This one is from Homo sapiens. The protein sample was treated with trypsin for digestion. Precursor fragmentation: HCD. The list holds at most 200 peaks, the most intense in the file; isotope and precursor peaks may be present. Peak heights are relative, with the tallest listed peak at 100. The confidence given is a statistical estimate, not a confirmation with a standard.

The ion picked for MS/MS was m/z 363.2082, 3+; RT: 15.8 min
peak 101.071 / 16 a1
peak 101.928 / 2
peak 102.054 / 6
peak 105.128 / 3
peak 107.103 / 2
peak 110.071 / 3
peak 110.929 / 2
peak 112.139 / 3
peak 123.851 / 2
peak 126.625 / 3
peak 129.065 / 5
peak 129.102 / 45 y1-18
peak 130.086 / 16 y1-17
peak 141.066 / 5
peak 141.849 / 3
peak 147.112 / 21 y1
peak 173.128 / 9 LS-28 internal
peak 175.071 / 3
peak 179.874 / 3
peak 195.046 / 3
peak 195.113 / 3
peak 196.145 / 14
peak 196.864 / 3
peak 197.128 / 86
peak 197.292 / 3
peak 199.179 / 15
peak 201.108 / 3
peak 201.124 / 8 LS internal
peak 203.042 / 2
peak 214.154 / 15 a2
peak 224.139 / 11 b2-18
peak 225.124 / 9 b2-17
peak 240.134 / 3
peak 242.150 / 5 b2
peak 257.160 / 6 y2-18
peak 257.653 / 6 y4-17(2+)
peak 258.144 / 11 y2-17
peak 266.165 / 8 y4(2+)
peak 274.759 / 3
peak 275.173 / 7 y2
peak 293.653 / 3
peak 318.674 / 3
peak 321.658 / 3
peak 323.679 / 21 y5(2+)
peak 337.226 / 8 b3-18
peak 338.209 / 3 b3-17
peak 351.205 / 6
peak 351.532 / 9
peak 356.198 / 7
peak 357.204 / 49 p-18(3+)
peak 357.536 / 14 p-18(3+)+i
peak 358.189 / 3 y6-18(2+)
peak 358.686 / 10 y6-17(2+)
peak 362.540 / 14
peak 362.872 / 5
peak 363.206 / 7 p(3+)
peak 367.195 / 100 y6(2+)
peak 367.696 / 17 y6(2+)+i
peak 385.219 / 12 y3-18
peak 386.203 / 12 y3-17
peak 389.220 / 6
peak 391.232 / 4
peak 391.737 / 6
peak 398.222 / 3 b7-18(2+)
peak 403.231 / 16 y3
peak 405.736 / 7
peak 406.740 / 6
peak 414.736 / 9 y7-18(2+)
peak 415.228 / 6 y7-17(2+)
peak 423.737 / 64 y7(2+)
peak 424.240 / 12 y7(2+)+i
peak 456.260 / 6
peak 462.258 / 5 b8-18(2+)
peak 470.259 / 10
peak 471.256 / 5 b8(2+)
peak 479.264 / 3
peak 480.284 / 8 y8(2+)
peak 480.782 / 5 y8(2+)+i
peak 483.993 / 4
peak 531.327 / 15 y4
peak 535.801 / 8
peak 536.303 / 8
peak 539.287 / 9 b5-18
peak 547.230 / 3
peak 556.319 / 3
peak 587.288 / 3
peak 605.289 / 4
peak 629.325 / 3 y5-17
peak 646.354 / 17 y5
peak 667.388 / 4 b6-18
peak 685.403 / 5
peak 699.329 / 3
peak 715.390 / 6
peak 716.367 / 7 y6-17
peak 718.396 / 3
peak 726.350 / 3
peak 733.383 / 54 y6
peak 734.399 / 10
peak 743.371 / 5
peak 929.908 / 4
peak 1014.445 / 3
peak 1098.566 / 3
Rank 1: QLLSDKQQK - very high, 99%
Modified residues: none
Calculated monoisotopic mass: 1086.6033 Da
Bonds covered: 8 of 8
Source protein: Ras GTPase-activating-like protein IQGAP1 (IQGAP1, P46940)
Residues: 349-357
Observed mass: 1086.603 Da